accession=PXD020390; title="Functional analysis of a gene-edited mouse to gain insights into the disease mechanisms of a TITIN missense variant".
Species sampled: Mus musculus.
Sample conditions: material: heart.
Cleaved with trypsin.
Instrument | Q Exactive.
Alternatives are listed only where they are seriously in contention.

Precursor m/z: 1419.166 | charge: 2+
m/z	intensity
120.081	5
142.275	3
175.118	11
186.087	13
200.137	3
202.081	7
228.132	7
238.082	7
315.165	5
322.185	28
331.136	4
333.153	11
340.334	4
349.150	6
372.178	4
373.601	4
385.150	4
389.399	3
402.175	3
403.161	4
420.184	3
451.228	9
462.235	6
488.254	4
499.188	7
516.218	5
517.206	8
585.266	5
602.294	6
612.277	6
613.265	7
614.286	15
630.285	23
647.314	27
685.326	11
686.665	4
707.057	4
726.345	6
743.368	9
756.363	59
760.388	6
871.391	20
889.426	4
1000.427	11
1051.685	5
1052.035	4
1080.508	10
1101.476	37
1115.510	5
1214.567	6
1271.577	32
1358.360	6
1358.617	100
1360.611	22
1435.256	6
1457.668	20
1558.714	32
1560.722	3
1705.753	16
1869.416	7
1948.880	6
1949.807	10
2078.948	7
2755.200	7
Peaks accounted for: 175.118 -> y1, 322.185 -> y2, 451.228 -> y3, 614.286 -> y4, 685.326 -> y5, 756.363 -> y6, 871.391 -> y7, 1000.427 -> y8, 1101.476 -> y9, 1214.567 -> y10, 1271.577 -> y11, 1358.617 -> y12, 1457.668 -> y13, 1558.714 -> y14, 1948.880 -> y17, 186.087 -> b2, 333.153 -> b3, 420.184 -> b4, 647.314 -> b6, 760.388 -> b7, 889.426 -> b8, 402.175 -> b4-H2O, 403.161 -> b4-NH3, 516.218 -> b5-H2O, 517.206 -> b5-NH3, 630.285 -> b6-NH3, 743.368 -> b7-NH3, 1115.510 -> b10-NH3, 200.137 -> int(NI-CO), 202.081 -> int(SN), 228.132 -> int(NI), 315.165 -> int(SNI), 331.136 -> int(NFS-H2O), 349.150 -> int(NFS), 120.081 -> imm. F
Call: ANFSNILENEFTVSGLTEDAAYEFR
P(correct): 0.99
Molecular formula: C126H185N31O44
Explained intensity: 75%
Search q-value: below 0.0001
Protein: Titin (Ttn, A2ASS6)
Taxon: Mus musculus
Precursor neutral mass: 2836.317 Da